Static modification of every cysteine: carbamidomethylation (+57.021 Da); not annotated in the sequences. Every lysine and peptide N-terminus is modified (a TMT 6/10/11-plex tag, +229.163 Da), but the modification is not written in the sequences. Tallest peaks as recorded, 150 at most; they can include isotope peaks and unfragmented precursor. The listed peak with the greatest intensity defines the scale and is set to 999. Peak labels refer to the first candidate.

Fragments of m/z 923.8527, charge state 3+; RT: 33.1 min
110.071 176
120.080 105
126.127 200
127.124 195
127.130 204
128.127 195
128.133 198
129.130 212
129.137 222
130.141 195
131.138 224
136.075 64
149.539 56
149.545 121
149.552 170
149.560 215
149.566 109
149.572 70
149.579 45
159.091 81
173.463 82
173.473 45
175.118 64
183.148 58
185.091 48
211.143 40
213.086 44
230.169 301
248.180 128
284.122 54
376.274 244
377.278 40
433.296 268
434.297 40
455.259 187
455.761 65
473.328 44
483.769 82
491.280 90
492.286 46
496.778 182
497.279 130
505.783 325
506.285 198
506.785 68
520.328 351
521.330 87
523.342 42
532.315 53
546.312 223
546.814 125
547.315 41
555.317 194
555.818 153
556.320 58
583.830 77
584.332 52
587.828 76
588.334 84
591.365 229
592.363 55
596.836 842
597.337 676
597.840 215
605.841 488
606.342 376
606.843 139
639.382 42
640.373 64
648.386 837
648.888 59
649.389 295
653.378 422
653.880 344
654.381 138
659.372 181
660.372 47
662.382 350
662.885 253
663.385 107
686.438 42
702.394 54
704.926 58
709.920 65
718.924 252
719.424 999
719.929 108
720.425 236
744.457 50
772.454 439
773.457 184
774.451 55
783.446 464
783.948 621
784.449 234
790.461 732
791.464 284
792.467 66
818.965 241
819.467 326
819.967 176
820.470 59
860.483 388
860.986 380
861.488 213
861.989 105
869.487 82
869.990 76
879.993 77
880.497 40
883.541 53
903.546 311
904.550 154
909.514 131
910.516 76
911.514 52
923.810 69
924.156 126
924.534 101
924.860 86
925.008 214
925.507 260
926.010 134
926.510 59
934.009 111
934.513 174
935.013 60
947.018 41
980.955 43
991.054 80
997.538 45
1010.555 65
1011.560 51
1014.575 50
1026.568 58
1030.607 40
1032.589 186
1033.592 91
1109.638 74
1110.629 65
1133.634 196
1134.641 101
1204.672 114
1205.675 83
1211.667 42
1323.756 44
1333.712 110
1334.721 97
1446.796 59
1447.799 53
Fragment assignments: 376.27 y1, 433.30 y2, 520.33 y3, 591.37 y4, 648.39 y5, 719.42 y6, 790.46 y7, 903.55 y8, 1032.59 y9, 1133.63 y10, 1204.67 y11, 1333.71 y12, 1446.80 y13, 491.28 b2, 588.33 b3, 659.37 b4, 772.45 b5, 909.51 b6, 455.26 b6++, 1010.56 b7, 505.78 b7++, 1109.64 b8, 555.32 b8++, 605.84 b9++, 1323.76 b10, 662.38 b10++, 718.92 b11++, 783.45 b12++, 818.97 b13++, 869.49 b14++, 934.01 b15++, 702.39 y6-NH3, 1014.58 y9-H2O, 496.78 b7-H2O++, 546.31 b8-H2O++, 596.84 b9-H2O++, 653.38 b10-H2O++, 709.92 b11-H2O++, 860.48 b14-H2O++, 744.46 a5, 110.07 Imm-H, 120.08 Imm-F, 230.17 cleaved tag, 126.13 reporter, 127.12 reporter, 127.13 reporter, 128.13 reporter, 128.13 reporter, 129.13 reporter, 129.14 reporter, 130.14 reporter, 131.14 reporter, 377.28 y1 isotope, 434.30 y2 isotope, 455.76 b6++ isotope, 492.29 b2 isotope, 497.28 b7-H2O++ isotope, 506.29 b7++ isotope, 506.79 b7++ 2nd isotope, 521.33 y3 isotope, 546.81 b8-H2O++ isotope, 547.32 b8-H2O++ 2nd isotope, 555.82 b8++ isotope, 556.32 b8++ 2nd isotope, 592.36 y4 isotope, 597.34 b9-H2O++ isotope, 597.84 b9-H2O++ 2nd isotope, 606.34 b9++ isotope, 606.84 b9++ 2nd isotope, 649.39 y5 isotope, 653.88 b10-H2O++ isotope, 654.38 b10-H2O++ 2nd isotope, 660.37 b4 isotope, 662.89 b10++ isotope, 663.39 b10++ 2nd isotope, 720.43 y6 isotope, 773.46 b5 isotope, 783.95 b12++ isotope, 784.45 b12++ 2nd isotope, 791.46 y7 isotope, 792.47 y7 2nd isotope, 819.47 b13++ isotope, 819.97 b13++ 2nd isotope, 820.47 b13++ 3rd isotope, 860.99 b14-H2O++ isotope, 861.49 b14-H2O++ 2nd isotope, 861.99 b14-H2O++ 3rd isotope, 869.99 b14++ isotope, 904.55 y8 isotope, 910.52 b6 isotope, 911.51 b6 2nd isotope, 934.51 b15++ isotope, 935.01 b15++ 2nd isotope, 1011.56 b7 isotope, 1033.59 y9 isotope, 1134.64 y10 isotope, 1205.68 y11 isotope, 1334.72 y12 isotope, 1447.80 y13 isotope
Likeliest peptide: FNPALHTVTLLEATEIAAGASGK
Confidence: 0.99
Modified residues: only the fixed ones
Monoisotopic mass: 2768.5478 Da
Precursor mass error: -4.2 ppm
Share of listed intensity explained: 84%
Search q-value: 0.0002
Species: Chaetomium thermophilum
Observed mass: 2768.536 Da
Order not fixed by the main ion series: F1-N2

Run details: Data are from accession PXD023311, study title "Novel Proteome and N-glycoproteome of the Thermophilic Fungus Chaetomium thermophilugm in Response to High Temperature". The sample derives from Thermochaetoides thermophila. Conditions of this sample: strain: CGMCC 3.17990; material: mycelium; medium: CCM medium; time: 3 days growth; temperature: 30, 50 and 55 °C mixed in one TMT set; fraction: 14. The digesting enzyme was trypsin. Acquisition: HCD on Q Exactive Plus.